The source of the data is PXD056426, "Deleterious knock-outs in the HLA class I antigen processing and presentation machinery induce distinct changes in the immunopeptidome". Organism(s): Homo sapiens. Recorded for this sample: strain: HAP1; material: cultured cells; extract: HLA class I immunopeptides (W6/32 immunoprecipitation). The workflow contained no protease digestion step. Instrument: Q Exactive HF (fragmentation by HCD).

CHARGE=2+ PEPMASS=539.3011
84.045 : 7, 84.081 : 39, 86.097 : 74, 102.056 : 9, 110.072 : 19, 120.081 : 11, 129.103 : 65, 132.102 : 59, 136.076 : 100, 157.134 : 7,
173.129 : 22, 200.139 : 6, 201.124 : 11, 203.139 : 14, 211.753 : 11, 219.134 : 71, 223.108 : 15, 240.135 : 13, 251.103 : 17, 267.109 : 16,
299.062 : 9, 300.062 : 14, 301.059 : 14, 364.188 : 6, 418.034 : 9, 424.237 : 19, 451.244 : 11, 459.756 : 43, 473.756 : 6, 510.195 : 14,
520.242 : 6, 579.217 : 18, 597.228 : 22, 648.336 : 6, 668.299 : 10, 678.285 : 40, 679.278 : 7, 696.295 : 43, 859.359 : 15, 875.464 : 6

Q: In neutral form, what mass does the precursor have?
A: First m/z − 1.00728, then × 2: 1076.588 Da.

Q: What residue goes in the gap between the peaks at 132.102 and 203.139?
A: The residue matching the gap of 71.037 is alanine (A), residue mass 71.037.

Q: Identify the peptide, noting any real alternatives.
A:
1. KEFDKNIAL [99%]

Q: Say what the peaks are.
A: {"86.097": "immonium L/I", "132.102": "y1", "84.081": "immonium K-17", "203.139": "y2", "240.135": "b2-18", "120.081": "immonium F", "102.056": "immonium E", "84.045": "immonium E-18", "648.336": "b5", "473.756": "b8^2+", "520.242": "b4", "875.464": "b7"}

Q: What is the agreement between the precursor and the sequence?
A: The expected m/z is 539.3006, making the error +1.0 ppm.

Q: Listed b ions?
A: b4, b5, b7 and b8.